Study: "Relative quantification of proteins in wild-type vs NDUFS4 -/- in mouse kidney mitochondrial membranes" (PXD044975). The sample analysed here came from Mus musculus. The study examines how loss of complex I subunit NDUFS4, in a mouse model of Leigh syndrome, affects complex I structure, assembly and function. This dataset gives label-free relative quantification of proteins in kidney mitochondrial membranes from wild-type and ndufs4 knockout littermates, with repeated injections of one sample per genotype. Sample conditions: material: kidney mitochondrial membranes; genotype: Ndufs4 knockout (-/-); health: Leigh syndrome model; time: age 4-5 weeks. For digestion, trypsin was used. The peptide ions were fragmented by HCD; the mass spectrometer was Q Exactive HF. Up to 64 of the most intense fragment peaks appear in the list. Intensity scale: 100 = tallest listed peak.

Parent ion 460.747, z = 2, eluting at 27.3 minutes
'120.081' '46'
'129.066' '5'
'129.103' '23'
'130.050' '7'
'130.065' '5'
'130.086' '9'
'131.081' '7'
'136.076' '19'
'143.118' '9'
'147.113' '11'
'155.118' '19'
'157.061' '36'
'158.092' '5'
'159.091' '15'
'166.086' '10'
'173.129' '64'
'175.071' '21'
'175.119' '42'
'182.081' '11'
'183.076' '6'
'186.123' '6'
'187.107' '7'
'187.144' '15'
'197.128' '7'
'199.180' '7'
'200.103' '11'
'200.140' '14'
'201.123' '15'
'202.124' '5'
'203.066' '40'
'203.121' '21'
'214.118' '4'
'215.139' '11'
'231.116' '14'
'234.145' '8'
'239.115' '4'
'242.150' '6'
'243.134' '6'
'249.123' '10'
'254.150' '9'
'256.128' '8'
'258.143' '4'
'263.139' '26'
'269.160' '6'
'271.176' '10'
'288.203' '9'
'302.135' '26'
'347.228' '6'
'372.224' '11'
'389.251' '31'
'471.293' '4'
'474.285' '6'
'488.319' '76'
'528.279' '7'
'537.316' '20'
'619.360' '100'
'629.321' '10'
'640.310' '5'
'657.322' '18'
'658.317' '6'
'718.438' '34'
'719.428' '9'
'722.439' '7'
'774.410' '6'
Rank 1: SDVMVTIR
Chance of being right: 99%
PTMs: none
Monoisotopic mass: 919.4797 Da
Explained intensity: 36%
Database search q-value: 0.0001
Protein: Electrogenic aspartate/glutamate antiporter SLC25A12, mitochondrial (Slc25a12, Q8BH59)
Protein's organism: Mus musculus
Measured neutral mass: 919.479 Da
Peptide ends: one end was not made by the enzyme
Stretches of unproven order: S1-D2
Fragment annotation: y1 175.119, y2 288.203, y3 389.251, y4 488.319, y5 619.360, b2 203.066, b3 302.135, y1-NH3 158.092, y2-NH3 271.176, y3-NH3 372.224, y4-NH3 471.293, a2 175.071